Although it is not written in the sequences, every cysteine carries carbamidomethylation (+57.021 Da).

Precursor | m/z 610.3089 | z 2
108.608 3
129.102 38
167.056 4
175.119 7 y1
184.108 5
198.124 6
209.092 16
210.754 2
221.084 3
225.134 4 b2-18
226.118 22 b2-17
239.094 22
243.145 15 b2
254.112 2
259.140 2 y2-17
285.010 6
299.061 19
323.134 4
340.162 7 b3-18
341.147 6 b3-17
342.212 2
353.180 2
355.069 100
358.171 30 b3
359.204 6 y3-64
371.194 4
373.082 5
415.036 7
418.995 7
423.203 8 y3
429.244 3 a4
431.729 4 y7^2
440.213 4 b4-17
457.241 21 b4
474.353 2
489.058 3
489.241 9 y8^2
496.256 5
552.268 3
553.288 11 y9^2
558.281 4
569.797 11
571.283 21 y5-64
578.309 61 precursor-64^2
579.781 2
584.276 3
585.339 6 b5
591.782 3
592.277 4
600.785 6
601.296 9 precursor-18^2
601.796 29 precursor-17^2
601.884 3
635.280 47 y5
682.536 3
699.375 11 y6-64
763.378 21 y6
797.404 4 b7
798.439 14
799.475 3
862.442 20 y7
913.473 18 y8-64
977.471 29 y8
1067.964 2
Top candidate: NKDVKPDM[Oxidation]TR
Probability correct: 99%
Mods: oxidation on M8 | Molecular formula: C49H86N16O18S | Calculated mass: 1218.6027 Da | Intensity explained: 57% | Bonds covered: 7 of 9 | Observed mass: 1218.603 Da

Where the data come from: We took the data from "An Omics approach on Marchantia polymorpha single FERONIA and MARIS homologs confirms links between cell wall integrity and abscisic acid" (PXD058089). The sample was taken from Marchantia polymorpha. The sample: run type: fraction series; material: thallus with rhizoids; pooled conditions: Tak-1, Tak-2, Mpfer-1, Mpmri-1; extract: strong cation exchange fractionation; fraction: SCX fraction 8. The enzyme used for digestion was trypsin. The peptide ions were fragmented by HCD; the mass spectrometer was Q Exactive Plus.